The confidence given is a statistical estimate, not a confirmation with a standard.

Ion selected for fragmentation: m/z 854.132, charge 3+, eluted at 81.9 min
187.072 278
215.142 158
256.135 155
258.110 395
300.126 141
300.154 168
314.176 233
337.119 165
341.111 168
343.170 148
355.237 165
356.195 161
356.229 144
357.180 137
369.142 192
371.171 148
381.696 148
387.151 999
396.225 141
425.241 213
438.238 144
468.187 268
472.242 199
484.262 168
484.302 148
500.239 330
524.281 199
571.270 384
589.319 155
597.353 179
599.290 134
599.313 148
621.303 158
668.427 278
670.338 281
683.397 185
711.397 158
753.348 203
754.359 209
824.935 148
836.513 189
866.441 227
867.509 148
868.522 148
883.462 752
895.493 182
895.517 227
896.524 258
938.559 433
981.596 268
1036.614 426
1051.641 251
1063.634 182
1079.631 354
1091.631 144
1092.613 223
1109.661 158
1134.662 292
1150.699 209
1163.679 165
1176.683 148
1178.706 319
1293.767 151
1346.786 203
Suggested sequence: DAAELVALAQAVNARALPAVQQNNL, probability 90%
Calculated mass: 2559.3769 Da
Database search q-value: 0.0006
Observed mass: 2559.374 Da
Residues whose order the peaks leave open: D1-A2, L8-L17, P18-L25
Ion assignments: 387.151 -> b4 | 883.462 -> y8 | 258.110 -> b3 | 500.239 -> b5 | 670.338 -> b7 | 187.072 -> b2 | 866.441 -> y8-NH3 | 1092.613 -> b22-NH3++ | 472.242 -> a5 | 524.281 -> PAVQQ internal | 369.142 -> b4-H2O | 355.237 -> VALA internal | 356.195 -> VQQ internal | 371.171 -> QQN internal | 599.313 -> b6 | 396.225 -> PAVQ internal | 599.290 -> y5-NH3

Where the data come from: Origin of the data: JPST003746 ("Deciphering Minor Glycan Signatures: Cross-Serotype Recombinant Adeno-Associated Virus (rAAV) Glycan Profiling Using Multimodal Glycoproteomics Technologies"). Experimental condition: organism: adeno-associated virus (recombinant vector); strain: AAV serotype 5; material: purified recombinant AAV vector preparation. Protease: Asp-N. The instrument used was timsTOF fleX MALDI-2.